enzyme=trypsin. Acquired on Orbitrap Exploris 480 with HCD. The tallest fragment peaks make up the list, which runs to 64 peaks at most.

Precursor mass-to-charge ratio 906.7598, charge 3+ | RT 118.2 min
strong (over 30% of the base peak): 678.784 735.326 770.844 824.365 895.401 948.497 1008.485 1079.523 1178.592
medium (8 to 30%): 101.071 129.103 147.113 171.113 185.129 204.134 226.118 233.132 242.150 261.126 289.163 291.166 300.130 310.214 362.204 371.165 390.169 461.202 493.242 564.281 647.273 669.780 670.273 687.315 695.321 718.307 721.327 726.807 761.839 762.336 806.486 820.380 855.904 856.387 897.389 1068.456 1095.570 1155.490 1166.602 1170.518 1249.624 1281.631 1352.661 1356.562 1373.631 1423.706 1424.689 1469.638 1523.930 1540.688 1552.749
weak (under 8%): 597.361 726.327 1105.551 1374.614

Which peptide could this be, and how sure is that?
NGQATAC[+57.0215]HDISSGGLAVALAEMAMASGK
Assignment confidence: confident, 99%

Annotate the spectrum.
101.071 -> immonium Q, 129.103 -> y1-H2O, 147.113 -> y1, 171.113 -> internal-GL, 185.129 -> internal-LA, 204.134 -> y2, 242.150 -> internal-GLA, 291.166 -> y3, 300.130 -> b3, 362.204 -> y4, 371.165 -> b4, 493.242 -> y5, 564.281 -> y6, 669.780 -> b14-H2O++, 670.273 -> b14-NH3++, 678.784 -> b14++, 695.321 -> y7, 726.327 -> b15-H2O++, 726.807 -> b15-NH3++, 735.326 -> b15++, 761.839 -> b16-H2O++, 762.336 -> b16-NH3++, 770.844 -> b16++, 820.380 -> b17++, 824.365 -> y8, 855.904 -> b18++, 895.401 -> y9, 1008.485 -> y10, 1068.456 -> b10, 1079.523 -> y11, 1155.490 -> b11, 1170.518 -> b24-NH3++, 1178.592 -> y12, 1249.624 -> y13, 1356.562 -> b14, 1469.638 -> b15, 1540.688 -> b16
Likely co-fragmented peptide: M[+15.9949]IEAADAFPMNLAFAGK/2 at m/z 906.93, with 261.126 -> b2, 390.169 -> b3, 647.273 -> b6, 718.307 -> b7, 948.497 -> y9, 1095.570 -> y10, 1166.602 -> y11, 1281.631 -> y12, 1352.661 -> y13, 1423.706 -> y14, 1552.749 -> y15